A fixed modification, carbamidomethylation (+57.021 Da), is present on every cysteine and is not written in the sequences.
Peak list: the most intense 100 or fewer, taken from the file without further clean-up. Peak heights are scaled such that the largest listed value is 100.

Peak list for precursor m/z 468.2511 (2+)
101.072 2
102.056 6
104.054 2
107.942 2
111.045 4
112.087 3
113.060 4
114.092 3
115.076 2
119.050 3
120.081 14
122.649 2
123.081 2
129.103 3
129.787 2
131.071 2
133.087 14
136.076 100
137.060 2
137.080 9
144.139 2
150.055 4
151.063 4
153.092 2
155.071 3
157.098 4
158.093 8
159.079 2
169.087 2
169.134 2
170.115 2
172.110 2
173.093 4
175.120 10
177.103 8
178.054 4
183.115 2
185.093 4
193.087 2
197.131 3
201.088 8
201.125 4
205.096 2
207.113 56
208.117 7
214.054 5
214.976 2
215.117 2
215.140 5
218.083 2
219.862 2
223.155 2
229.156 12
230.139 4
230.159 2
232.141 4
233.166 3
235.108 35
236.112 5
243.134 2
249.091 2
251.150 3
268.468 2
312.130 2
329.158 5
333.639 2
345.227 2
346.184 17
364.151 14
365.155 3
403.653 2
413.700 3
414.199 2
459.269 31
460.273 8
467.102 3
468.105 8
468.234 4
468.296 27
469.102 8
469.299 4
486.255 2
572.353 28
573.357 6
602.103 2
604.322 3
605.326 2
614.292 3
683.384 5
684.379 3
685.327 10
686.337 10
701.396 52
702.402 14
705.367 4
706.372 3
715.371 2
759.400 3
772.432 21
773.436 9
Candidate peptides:
* YAEIINGR	very high, 99%
PTMs: none; Elemental formula: C41H66N12O13; Monoisotopic mass: 934.4872 Da; Error: +0.4 ppm; Share of listed intensity explained: 64%; Bond coverage: 7 of 7; Protein's organism: Marchantia polymorpha
What each peak is:
| m/z | ion |
|---|---|
| 175.12 | y1 |
| 232.14 | y2 |
| 346.18 | y3 |
| 459.27 | y4 |
| 230.14 | y4++ |
| 572.35 | y5 |
| 701.40 | y6 |
| 772.43 | y7 |
| 235.11 | b2 |
| 364.15 | b3 |
| 158.09 | y1-NH3 |
| 215.12 | y2-NH3 |
| 329.16 | y3-NH3 |
| 683.38 | y6-H2O |
| 207.11 | a2 |
| 173.09 | int(AE-CO) |
| 201.09 | int(AE) |
| 215.14 | int(EI-CO) |
| 243.13 | int(EI) |
| 102.06 | E immonium |
| 112.09 | R-NH3 immonium |
| 136.08 | Y immonium |
| 137.08 | Y immonium M+1 |
| 208.12 | a2 M+1 |
| 236.11 | b2 M+1 |
| 365.16 | b3 M+1 |
| 460.27 | y4 M+1 |
| 573.36 | y5 M+1 |
| 702.40 | y6 M+1 |
| 773.44 | y7 M+1 |

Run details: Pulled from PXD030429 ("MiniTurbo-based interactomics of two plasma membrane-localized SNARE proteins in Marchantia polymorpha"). Sample: Marchantia polymorpha. The digesting enzyme was trypsin. The fragmentation method was HCD, and the measurements were made on Q Exactive.